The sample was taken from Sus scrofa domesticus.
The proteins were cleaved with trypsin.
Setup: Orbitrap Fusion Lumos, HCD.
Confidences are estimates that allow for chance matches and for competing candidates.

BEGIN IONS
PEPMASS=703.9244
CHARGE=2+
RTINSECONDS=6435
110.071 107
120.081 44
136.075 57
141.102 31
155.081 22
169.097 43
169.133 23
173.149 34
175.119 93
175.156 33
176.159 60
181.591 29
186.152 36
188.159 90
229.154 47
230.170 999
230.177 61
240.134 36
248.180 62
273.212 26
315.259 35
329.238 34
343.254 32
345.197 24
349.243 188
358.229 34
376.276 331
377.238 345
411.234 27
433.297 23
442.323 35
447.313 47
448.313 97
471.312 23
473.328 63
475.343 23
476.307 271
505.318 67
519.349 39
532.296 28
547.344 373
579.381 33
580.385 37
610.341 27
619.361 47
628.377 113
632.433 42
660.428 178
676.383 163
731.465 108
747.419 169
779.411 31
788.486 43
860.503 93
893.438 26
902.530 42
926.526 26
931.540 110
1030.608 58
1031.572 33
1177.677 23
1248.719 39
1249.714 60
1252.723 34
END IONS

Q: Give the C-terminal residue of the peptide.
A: Lysine (K)

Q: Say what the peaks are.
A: {"immonium F": 120.081, "whole tag": 230.170, "a1+": 349.243, "y1+": 376.276, "b1+": 377.238, "a2+": 448.313, "b2+": 476.307, "y2+": 505.318, "a3+": 519.349, "b3+": 547.344, "y3+": 619.361, "a4+": 632.433, "b4+": 660.428, "y4+": 676.383, "b5+": 731.465, "y5+": 747.419, "b6+": 788.486, "y6+": 860.503, "b7+": 902.530, "y7+": 931.540, "y8+": 1030.608, "b8+": 1031.572}

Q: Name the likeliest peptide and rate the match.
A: (+229.16)-FVALAGNEK(+229.16) [secure]